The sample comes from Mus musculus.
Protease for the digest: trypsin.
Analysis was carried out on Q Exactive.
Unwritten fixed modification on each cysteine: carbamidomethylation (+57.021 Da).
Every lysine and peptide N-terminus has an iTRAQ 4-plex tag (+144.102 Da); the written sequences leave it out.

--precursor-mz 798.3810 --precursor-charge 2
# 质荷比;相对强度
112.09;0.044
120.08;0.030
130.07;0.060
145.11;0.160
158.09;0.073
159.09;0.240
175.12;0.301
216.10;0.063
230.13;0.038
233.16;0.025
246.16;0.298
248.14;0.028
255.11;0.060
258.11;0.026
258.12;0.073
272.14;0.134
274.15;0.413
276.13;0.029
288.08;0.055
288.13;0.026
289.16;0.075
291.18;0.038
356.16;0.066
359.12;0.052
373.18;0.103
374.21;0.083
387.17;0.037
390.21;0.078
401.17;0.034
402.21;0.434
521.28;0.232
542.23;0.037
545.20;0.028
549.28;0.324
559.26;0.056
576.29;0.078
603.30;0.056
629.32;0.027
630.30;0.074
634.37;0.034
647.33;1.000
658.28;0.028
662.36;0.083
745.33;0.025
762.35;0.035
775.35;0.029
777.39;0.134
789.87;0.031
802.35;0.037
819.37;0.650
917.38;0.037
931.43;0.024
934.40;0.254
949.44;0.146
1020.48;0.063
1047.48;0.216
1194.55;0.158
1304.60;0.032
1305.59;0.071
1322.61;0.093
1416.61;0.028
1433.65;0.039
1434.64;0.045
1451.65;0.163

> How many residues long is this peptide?
Its length is 12 residues.

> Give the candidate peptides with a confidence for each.
EQFLDGDAWTNR - 99%

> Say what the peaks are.
647.33 is y5, 819.37 is y7, 402.21 is b2, 274.15 is b1, 549.28 is b3, 175.12 is y1, 246.16 is a1, 934.40 is y8, 159.09 is imm. W, 521.28 is a3, 1047.48 is y9, 145.11 is whole tag, 1194.55 is y10, 949.44 is b7, 272.14 is y2-NH3, 777.39 is b5, 373.18 is y3-NH3, 1322.61 is y11, 662.36 is b4, 374.21 is a2, 390.21 is y3, 576.29 is y4, 289.16 is y2, 630.30 is y5-NH3, 258.12 is internal AW, 158.09 is y1-NH3, 1305.59 is y11-NH3, 216.10 is internal TN, 1020.48 is b8, 559.26 is y4-NH3, 288.08 is internal DGD, 359.12 is internal DGDA, 112.09 is imm. R-NH3, 230.13 is internal AW-CO, 917.38 is y8-NH3, 802.35 is y7-NH3, 762.35 is y6, 634.37 is a4, 401.17 is internal LDGD, 1304.60 is y11-H2O, 789.87 is precursor-NH3^2, 120.08 is imm. F, 276.13 is internal QF, 248.14 is internal QF-CO, 629.32 is y5-H2O, 288.13 is internal WT, 745.33 is y6-NH3, 931.43 is b7-H2O